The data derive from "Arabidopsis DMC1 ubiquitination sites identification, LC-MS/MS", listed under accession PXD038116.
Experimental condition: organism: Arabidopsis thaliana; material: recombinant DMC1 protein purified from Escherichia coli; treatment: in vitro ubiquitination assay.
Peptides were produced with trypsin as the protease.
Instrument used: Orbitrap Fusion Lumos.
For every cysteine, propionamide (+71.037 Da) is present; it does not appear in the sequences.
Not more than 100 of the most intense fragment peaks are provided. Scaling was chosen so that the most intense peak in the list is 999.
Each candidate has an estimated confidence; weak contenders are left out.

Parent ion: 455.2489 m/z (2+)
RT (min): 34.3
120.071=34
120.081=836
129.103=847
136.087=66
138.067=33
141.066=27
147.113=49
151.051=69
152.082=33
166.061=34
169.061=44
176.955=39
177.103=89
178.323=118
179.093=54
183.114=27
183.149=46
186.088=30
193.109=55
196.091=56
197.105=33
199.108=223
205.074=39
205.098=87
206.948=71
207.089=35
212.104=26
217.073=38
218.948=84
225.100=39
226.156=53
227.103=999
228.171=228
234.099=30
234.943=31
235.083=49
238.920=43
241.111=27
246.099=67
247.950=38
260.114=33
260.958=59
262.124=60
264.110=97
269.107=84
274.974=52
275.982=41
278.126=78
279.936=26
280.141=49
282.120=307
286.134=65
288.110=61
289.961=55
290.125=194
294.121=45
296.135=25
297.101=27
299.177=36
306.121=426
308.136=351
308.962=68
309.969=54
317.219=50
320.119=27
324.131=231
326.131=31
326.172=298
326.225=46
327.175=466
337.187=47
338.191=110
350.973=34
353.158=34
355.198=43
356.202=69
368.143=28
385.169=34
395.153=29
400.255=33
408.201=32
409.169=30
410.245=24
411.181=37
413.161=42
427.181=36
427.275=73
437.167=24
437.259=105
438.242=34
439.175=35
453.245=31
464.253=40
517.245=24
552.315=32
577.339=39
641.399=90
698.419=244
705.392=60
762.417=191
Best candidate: FGGALM[Oxidation]AVK (0.90)
Modifications: oxidation on M6
Molecular formula: C41H68N10O11S
Mass error: +4.7 ppm
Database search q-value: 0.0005
Order not fixed by the main ion series: G3-A4, A7-V8
Fragment matches:
* 129.103 = y1-H2O
* 120.081 = F immonium
* 698.419 = y8-CH4SO
* 228.171 = y2-H2O
* 762.417 = y8
* 641.399 = y7-CH4SO
* 177.103 = a2
* 205.098 = b2
* 705.392 = y7
* 317.219 = y3
* 147.113 = y1
* 464.253 = y4
* 577.339 = y5
* 400.255 = y4-CH4SO